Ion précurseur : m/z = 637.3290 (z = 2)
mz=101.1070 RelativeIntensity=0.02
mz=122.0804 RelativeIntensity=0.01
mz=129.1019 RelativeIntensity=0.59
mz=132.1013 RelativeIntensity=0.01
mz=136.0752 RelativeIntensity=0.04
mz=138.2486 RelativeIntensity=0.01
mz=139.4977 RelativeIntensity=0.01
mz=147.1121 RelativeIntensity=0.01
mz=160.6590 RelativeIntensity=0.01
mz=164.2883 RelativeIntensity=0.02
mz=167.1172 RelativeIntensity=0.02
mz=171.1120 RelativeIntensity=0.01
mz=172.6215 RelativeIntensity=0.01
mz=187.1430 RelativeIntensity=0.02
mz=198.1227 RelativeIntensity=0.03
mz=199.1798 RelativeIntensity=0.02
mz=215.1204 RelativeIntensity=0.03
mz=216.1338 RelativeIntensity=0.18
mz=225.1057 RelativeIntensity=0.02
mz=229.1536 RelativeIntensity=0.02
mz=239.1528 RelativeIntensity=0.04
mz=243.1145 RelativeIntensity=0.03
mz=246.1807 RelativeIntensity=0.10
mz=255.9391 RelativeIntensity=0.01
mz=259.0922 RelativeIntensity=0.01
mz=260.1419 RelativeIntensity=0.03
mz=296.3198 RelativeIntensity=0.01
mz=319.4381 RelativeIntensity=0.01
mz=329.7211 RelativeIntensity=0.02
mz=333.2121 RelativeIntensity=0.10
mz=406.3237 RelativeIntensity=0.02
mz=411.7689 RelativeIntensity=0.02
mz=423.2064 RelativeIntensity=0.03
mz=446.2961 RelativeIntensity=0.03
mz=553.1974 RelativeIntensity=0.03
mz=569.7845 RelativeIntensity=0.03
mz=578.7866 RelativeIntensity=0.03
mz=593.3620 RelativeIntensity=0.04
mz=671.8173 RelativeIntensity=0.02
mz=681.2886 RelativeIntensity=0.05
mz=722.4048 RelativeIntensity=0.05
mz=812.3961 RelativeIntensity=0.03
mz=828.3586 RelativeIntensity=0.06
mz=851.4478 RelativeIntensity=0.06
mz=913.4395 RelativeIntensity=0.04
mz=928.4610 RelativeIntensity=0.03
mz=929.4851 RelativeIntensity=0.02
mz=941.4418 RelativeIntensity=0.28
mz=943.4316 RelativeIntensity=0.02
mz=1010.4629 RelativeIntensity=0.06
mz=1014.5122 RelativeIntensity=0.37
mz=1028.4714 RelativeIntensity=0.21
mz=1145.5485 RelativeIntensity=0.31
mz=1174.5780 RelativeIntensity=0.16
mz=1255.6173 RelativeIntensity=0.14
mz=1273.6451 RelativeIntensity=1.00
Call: KMYEEFLSKV
Posterior probability: 0.99
Chemical formula: C59H92N12O17S
Calculated mass: 1272.6424 Da
Matched intensity: 70%
Cleavages seen: 9 of 9
Measured neutral mass: 1272.643 Da
Order not fixed by the main ion series: none
Assignments: 246.1807 (y(2)); 333.2121 (y(3)); 446.2961 (y(4)); 593.3620 (y(5)); 722.4048 (y(6)); 851.4478 (y(7)); 1014.5122 (y(8)); 1145.5485 (y(9)); 260.1419 (b(2)); 423.2064 (b(3)); 681.2886 (b(5)); 828.3586 (b(6)); 941.4418 (b(7)); 1028.4714 (b(8)); 578.7866 (b(9)++); 229.1536 (y(2)-NH3); 243.1145 (b(2)-NH3); 1010.4629 (b(8)-H2O); 569.7845 (b(9)-H2O++); 101.1070 (a(1)); 913.4395 (a(7)); 1273.6451 (p); 198.1227 (internal-SK-H2O); 216.1338 (internal-SK); 259.0922 (internal-EE); 553.1974 (internal-MYEE); 136.0752 (Y immonium)

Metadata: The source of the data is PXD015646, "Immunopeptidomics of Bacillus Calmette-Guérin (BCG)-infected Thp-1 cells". Experimental condition: organism: Homo sapiens infected with Mycobacterium bovis BCG; strain: THP-1; material: macrophage-like cells (PMA-differentiated); treatment: infection with BCG-GFP; extract: HLA class I-bound peptides (W6/32 immunoprecipitation); fraction: pooled odd HPLC fractions. Undigested sample; no protease applied. Run on Orbitrap Fusion Lumos.